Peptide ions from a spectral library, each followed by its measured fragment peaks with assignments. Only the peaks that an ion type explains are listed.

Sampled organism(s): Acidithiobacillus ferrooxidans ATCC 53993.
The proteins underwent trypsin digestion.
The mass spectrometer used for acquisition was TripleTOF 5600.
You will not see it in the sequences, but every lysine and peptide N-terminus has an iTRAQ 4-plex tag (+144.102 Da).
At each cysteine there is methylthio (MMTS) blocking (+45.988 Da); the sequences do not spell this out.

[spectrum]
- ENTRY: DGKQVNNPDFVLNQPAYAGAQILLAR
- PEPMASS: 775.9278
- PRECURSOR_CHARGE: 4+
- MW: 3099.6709
m/z (Th) | Relative | annotation
120.082 | 160 | F immonium
136.075 | 254 | Y immonium
145.110 | 186 | intact tag
175.120 | 276 | y1+
246.158 | 153 | y2+
472.323 | 185 | y4+
571.305 | 186 | b8++
585.405 | 238 | y5+
713.458 | 208 | y6+
717.420 | 231 | b4+
816.474 | 165 | b5+
841.524 | 906 | y8+
912.557 | 999 | y9+
930.518 | 401 | b6+
1027.531 | 234 | b7-NH3+
1044.576 | 583 | b7+
1075.621 | 893 | y10+
1146.680 | 387 | y11+
1239.606 | 279 | b9-NH3+
1243.698 | 982 | y12+
1256.650 | 217 | b9+
1403.703 | 998 | b10+
1485.771 | 210 | b11-NH3+
1502.773 | 531 | b11+
1615.855 | 174 | b12+
1729.925 | 200 | b13+
Confidence in the match: 99%

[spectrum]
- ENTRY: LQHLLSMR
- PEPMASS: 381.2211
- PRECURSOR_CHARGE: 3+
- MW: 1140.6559
m/z (Th) | Relative | annotation
110.073 | 999 | H immonium
145.110 | 480 | intact tag
158.095 | 184 | y1-NH3+
175.123 | 388 | y1+
219.079 | 118 | int(SM)
230.199 | 215 | a1+
258.193 | 414 | b1+
289.137 | 278 | y2-NH3+
306.163 | 128 | y2+
358.261 | 212 | a2+
375.185 | 64 | y3-H2O+
376.169 | 135 | y3-NH3+
386.254 | 593 | b2+
393.193 | 440 | y3+
489.252 | 73 | y4-NH3+
495.315 | 240 | a3+
506.280 | 776 | y4+
523.316 | 254 | b3+
601.349 | 33 | y5-H2O+
619.359 | 257 | y5+
Confidence in the match: 99%

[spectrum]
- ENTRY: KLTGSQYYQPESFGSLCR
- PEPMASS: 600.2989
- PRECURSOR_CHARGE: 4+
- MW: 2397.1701
m/z (Th) | Relative | annotation
120.080 | 322 | F immonium
136.075 | 999 | Y immonium
145.111 | 110 | intact tag
175.121 | 91 | y1+
199.105 | 160 | int(PE-CO)
227.104 | 163 | int(PE)
292.131 | 177 | int(QY)
307.090 | 157 | y2-NH3+
379.243 | 145 | b5-H2O++
388.250 | 240 | b5++
417.307 | 166 | b1+
420.175 | 90 | y3-NH3+
530.385 | 134 | b2+
581.248 | 357 | y5+
688.458 | 97 | b4+
728.318 | 221 | y6+
747.498 | 166 | a5+
757.483 | 415 | b5-H2O+
775.486 | 252 | b5+
797.338 | 104 | y7-H2O+
815.355 | 699 | y7+
875.551 | 595 | a6+
885.537 | 404 | b6-H2O+
903.545 | 817 | b6+
926.378 | 121 | y8-H2O+
944.393 | 286 | y8+
1038.617 | 193 | a7+
1041.443 | 779 | y9+
1066.610 | 244 | b7+
Confidence in the match: 99%

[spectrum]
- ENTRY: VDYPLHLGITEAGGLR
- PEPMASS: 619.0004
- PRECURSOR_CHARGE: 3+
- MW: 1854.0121
m/z (Th) | Relative | annotation
110.071 | 981 | H immonium
136.076 | 179 | Y immonium
175.118 | 273 | y1+
359.206 | 782 | b2+
402.247 | 238 | y4+
456.253 | 150 | y5-NH3+
473.282 | 306 | y5+
494.271 | 299 | a3+
522.266 | 986 | b3+
602.320 | 188 | y6+
703.364 | 311 | y7+
732.404 | 999 | b5+
869.462 | 247 | b6+
873.477 | 996 | y9+
986.562 | 662 | y10+
1039.556 | 219 | b8+
Confidence in the match: 99%